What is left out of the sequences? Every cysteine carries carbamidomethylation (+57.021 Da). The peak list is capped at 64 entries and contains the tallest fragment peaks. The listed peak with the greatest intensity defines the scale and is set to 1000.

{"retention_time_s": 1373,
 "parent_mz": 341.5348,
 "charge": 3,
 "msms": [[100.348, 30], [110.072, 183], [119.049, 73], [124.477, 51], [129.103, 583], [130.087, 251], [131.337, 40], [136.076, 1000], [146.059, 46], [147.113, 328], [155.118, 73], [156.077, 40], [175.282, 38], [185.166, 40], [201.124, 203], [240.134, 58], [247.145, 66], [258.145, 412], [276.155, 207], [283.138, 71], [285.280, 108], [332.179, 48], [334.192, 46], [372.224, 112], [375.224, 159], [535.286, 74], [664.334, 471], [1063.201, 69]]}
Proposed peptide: KTAAYIVEK
Certainty: very strong, 99%
Theoretical neutral mass: 1021.5808 Da | Matched intensity: 64% | From protein: Maltose/maltodextrin transport system permease protein (HMPREF9195_02127, A0AA87NQ75) | Protein positions: 126-134 | Observed mass: 1021.583 Da | Order not shown by the fragments: K1-A4
What each peak is: 147.113 -> y1 | 276.155 -> y2 | 375.224 -> y3 | 372.224 -> b4 | 535.286 -> b5 | 129.103 -> y1-H2O | 130.087 -> y1-NH3 | 258.145 -> y2-H2O | 136.076 -> imm. Y

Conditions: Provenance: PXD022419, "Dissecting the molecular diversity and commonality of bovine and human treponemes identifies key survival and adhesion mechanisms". Sample details: material: cell pellet. For digestion, trypsin was used. The data come from Q Exactive.